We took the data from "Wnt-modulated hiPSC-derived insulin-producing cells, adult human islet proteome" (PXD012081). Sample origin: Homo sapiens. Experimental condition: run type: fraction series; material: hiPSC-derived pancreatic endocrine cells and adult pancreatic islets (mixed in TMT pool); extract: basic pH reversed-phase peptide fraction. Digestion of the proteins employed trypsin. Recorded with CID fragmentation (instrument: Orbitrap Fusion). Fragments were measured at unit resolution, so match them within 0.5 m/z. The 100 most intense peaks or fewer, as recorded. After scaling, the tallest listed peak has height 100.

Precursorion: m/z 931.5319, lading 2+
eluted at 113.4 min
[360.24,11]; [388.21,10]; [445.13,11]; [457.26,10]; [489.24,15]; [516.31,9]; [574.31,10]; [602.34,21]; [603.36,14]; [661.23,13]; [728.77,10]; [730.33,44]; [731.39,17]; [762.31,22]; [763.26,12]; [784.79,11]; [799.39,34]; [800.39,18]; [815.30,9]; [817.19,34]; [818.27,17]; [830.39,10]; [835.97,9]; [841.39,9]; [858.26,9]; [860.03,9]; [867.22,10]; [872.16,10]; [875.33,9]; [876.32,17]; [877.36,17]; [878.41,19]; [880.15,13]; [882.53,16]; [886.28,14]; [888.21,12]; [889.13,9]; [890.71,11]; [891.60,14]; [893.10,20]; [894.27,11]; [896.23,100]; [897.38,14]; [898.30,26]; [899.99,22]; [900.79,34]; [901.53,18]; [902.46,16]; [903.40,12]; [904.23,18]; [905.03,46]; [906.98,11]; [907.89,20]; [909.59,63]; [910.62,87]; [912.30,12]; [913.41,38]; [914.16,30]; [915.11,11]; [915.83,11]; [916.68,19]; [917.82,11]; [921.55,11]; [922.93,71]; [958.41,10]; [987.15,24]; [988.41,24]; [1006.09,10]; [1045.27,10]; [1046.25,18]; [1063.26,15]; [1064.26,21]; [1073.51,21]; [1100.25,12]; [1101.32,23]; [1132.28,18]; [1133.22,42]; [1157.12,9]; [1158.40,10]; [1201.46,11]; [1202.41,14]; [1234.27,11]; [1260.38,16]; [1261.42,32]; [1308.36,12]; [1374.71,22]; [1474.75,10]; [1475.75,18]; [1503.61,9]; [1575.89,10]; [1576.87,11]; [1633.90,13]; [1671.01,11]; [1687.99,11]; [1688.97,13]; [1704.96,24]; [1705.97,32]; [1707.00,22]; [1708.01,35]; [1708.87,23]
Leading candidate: (+229.16)-GTTLQSLGLTGGSATIR (confident, 99%)
Chemical formula: C76[13C]4H141N22[15N]O27 | Calculated monoisotopic mass: 1861.0472 Da | Matched intensity: 21% | Bond coverage: 10 of 16 | From protein: Tether containing UBX domain for GLUT4 (ASPSCR1, Q9BZE9) | Position in protein: 153-169 | Taxon: Homo sapiens
Peak labels: 360.24 a(2), 388.21 b(2), 489.24 b(3), 574.31 a(4), 602.34 b(4), 661.23 y(7), 730.33 b(5), 731.39 b(5) isotope, 762.31 y(8), 763.26 y(8) isotope, 799.39 b(6)-H2O, 817.19 b(6), 818.27 b(6) isotope, 875.33 y(9), 912.30 b(7)-H2O, 913.41 b(7)-NH3, 1045.27 y(11), 1201.46 b(10), 1260.38 y(13), 1474.75 y(15), 1575.89 y(16), 1576.87 y(16) isotope, 1687.99 b(16), 1688.97 b(16) isotope